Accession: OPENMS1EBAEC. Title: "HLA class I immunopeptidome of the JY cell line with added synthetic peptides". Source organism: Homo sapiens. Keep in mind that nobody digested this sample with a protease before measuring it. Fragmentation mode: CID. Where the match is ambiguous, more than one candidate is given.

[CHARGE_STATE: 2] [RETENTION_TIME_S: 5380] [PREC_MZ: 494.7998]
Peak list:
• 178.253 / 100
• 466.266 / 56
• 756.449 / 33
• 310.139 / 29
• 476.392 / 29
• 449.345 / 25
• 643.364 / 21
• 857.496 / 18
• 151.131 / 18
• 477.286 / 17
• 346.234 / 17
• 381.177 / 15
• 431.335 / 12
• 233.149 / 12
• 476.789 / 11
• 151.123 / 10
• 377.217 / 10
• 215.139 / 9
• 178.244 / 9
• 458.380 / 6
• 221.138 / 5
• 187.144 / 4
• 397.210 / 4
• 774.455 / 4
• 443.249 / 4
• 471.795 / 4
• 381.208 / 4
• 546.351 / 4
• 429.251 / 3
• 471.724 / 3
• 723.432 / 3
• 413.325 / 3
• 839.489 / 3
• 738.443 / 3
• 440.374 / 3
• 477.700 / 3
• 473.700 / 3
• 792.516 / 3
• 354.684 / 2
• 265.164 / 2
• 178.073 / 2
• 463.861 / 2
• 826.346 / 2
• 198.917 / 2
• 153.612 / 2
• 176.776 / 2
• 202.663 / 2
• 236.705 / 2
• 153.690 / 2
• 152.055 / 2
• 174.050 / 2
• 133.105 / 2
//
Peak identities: y2 = 233.149, y3 = 346.234, y5 = 546.351, y7 = 774.455, b2 = 215.139, b4 = 443.249, b6 = 643.364, b7 = 756.449, b8 = 857.496, b7-H2O = 738.443, b8-H2O = 839.489, a2 = 187.144
Candidate sequences:
#1 TLVESLLTI - favoured, 80%
#2 LVETSLLTL - outside chance, 20%
Different peptides fit this precursor.
Observed mass: 987.585 Da